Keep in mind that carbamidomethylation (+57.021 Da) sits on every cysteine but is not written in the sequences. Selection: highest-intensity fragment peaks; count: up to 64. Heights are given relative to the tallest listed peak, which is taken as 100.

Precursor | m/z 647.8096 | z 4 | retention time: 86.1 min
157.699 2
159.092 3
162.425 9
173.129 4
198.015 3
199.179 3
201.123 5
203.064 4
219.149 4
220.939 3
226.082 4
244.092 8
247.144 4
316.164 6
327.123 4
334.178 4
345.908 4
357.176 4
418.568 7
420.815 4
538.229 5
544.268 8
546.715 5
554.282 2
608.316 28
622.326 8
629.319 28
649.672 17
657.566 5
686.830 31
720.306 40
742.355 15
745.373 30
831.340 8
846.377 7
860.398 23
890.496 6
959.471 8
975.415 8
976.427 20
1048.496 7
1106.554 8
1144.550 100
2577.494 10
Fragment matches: 608.316 y6; 745.373 y7; 860.398 y8; 959.471 y9; 544.268 y11²⁺; 1144.550 y12; 629.319 y13²⁺; 686.830 y14²⁺; 203.064 b2; 846.377 b7; 975.415 b8; 742.355 b13-H2O²⁺; 244.092 internal QD; 357.176 internal LQD
Best match: SDNQCKLELQDIGGAVDHGTAFGR
Probability: 0.90
Modifications: only the fixed ones
Elemental formula: C107H170N34O39S
Theoretical neutral mass: 2587.2085 Da
Cleavages seen: 11 of 23
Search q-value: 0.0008
Observed mass: 2587.209 Da
Peptide ends: one end was not made by the enzyme

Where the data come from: The sample material stems from Carassius carassius. Conditions of this sample: material: brain; extract: phosphopeptides (TiO2 enrichment). The digest was prepared with trypsin. Analysis was carried out on Q Exactive.